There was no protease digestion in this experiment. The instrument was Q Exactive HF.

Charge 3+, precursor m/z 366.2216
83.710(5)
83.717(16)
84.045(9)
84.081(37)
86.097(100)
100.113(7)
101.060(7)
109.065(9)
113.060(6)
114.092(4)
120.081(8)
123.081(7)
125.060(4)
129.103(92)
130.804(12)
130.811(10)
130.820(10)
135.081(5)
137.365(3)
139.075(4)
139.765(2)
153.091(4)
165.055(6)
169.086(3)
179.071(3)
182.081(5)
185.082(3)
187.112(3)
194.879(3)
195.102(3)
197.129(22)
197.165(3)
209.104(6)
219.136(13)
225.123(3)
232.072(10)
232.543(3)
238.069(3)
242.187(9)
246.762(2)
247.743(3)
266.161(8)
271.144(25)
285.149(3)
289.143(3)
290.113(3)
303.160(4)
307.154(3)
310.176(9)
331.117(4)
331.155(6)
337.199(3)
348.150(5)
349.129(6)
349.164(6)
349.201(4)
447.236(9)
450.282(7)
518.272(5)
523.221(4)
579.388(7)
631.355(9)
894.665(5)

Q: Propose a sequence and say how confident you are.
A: (pyro)-QLLKLAHKY
How sure: 0.99

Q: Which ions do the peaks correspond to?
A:
* 84.045 = a1
* 84.081 = imm K-NH3
* 86.097 = imm L/I
* 182.081 = y1
* 197.129 = a2
* 225.123 = b2
* 310.176 = y2
* 337.199 = AHK internal
* 447.236 = y3
* 450.282 = KLAH internal
* 518.272 = y4
* 579.388 = b5
* 631.355 = y5

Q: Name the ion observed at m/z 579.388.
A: Ion b5 is the peak at m/z 579.388: the first 5 residues (QLLKL), charge 1+.

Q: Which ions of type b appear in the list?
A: b2 and b5.

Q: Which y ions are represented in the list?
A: y1, y2, y3, y4 and y5.